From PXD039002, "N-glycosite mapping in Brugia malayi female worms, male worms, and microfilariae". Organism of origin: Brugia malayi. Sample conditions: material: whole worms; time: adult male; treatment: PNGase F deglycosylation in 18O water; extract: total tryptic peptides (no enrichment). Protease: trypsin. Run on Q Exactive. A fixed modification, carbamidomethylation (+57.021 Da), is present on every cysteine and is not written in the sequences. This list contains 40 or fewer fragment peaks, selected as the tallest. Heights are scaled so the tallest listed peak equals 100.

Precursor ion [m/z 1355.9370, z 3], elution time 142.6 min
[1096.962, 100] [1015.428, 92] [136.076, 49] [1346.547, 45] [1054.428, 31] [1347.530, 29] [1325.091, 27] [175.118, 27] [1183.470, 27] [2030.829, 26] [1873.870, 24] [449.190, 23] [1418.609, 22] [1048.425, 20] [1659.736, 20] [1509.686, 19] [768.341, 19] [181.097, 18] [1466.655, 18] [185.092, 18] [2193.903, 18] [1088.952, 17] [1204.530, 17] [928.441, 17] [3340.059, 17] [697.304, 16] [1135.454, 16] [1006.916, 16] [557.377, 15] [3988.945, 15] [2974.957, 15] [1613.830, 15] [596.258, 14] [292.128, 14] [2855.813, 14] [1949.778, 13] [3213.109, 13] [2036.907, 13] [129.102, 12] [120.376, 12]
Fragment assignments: 175.118 -> y1 +R | 449.190 -> y3 +NC | 596.258 -> y4 +F | 697.304 -> y5 +T | 768.341 -> y6 +A | 1054.428 -> y9 +GND | 1183.470 -> y10 +E | 1346.547 -> y11 +Y | 1015.428 -> y17^2 | 1096.962 -> y18^2 +Y | 1509.686 -> y26^2 | 292.128 -> b2 +YQ | 1048.425 -> b8 | 1135.454 -> b9 +S | 1418.609 -> b12 +PSV | 1659.736 -> b14 +QI | 1873.870 -> b16 +TI | 1006.916 -> y17-17^2 | 185.092 -> internal SP | 136.076 -> Y immonium
Peptide candidates:
  YQTVDDYYSPSVQITIYPTEENIYEGNDATFNCR, 0.90
Modified residues: only the fixed ones; Molecular formula: C179H257N43O64S; Precursor error: -0.2 ppm; Intensity explained: 64%; Cleavages seen: 15 of 33; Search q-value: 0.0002; Neutral mass: 4064.789 Da